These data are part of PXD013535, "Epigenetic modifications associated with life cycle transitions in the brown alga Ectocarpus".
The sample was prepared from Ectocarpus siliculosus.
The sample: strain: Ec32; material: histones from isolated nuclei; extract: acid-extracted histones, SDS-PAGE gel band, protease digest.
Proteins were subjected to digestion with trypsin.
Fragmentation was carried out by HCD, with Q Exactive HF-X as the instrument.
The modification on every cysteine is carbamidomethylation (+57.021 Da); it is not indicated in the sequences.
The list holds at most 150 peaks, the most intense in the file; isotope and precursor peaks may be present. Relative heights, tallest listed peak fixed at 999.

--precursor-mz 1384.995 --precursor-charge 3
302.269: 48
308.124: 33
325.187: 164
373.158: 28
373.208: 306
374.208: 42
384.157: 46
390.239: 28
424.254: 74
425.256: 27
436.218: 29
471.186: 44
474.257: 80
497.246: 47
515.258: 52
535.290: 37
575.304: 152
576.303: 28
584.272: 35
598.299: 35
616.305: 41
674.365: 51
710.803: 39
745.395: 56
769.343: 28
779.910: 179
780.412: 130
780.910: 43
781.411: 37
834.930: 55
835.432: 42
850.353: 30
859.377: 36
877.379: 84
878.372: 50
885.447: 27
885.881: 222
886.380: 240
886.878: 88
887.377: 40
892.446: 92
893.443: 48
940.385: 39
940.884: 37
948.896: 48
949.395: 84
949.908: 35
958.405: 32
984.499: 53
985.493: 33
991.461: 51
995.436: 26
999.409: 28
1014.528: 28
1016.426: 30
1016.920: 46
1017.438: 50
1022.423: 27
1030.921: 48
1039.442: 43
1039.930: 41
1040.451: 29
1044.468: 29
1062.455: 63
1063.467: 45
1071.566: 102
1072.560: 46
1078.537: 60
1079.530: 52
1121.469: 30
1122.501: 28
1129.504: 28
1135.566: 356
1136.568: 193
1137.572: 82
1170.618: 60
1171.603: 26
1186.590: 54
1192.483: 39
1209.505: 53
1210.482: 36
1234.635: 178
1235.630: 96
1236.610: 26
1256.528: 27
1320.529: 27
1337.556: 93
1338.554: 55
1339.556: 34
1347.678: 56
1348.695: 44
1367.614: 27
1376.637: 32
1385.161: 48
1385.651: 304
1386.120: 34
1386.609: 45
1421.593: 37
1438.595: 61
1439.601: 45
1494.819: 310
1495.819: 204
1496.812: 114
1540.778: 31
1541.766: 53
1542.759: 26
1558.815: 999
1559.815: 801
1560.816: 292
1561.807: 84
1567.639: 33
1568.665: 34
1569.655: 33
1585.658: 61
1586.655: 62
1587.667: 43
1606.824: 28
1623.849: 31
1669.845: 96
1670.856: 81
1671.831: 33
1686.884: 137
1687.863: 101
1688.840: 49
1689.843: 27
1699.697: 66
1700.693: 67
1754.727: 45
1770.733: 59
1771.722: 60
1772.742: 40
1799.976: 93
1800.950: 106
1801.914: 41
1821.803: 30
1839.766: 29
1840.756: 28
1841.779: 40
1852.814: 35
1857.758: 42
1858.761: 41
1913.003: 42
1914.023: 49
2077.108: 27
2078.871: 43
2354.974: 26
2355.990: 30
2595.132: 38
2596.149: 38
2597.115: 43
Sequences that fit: {"WGASLTCTNAM[+15.9949]QTFNASGYYILQPNLVGSVM[+15.9949]AVTTPEK": "high"}
Elemental formula: C182H282N46O59S3
Calculated monoisotopic mass: 4151.9642 Da
Matched intensity: 63%
Cleavages seen: 24 of 37
Organism: Ectocarpus siliculosus
Order not fixed by the main ion series: W1-L5, C7-T8, N9-A10, G18-Y20, P24-L26, S29-V30, P36-K38
Ions assigned:
308.124,int(SGY)
325.187,int(PNL)
373.208,y3
374.208,y3 isotope
384.157,b4-18
390.239,int(YIL)
424.254,int(PNLV)
425.256,int(PNLV) isotope
471.186,int(SGYY)
474.257,y4
497.246,b5-18
515.258,b5
575.304,y5
576.303,y5 isotope
598.299,b6-18
616.305,b6
674.365,y6
745.395,y7
779.910,y15^2
780.412,y15^2 isotope
780.910,y15^2 2nd isotope
781.411,y15^2 3rd isotope
834.930,y16-18^2
835.432,y16-18^2 isotope
859.377,b8-18
877.379,b8
892.446,y8
893.443,y8 isotope
1044.468,b10-18
1062.455,b10
1063.467,b10 isotope
1071.566,y11-64
1072.560,y11-64 isotope
1078.537,y10
1135.566,y11
1136.568,y11 isotope
1137.572,y11 2nd isotope
1192.483,b11-17
1209.505,b11
1234.635,y12
1235.630,y12 isotope
1320.529,b12-17
1337.556,b12
1338.554,b12 isotope
1339.556,b12 2nd isotope
1421.593,b13-17
1438.595,b13
1439.601,b13 isotope
1540.778,y15-18
1541.766,y15-17
1542.759,y15-17 isotope
1558.815,y15
1559.815,y15 isotope
1560.816,y15 2nd isotope
1561.807,y15 3rd isotope
1567.639,b14-18
1568.665,b14-17
1569.655,b14-17 isotope
1585.658,b14
1586.655,b14 isotope
1587.667,b14 2nd isotope
1669.845,y16-17
1670.856,y16-17 isotope
1686.884,y16
1699.697,b15
1700.693,b15 isotope
1770.733,b16
1771.722,b16 isotope
1799.976,y17
1839.766,b17-18
1840.756,b17-18 isotope
1857.758,b17
1858.761,b17 isotope
1913.003,y18
2595.132,b23
2596.149,b23 isotope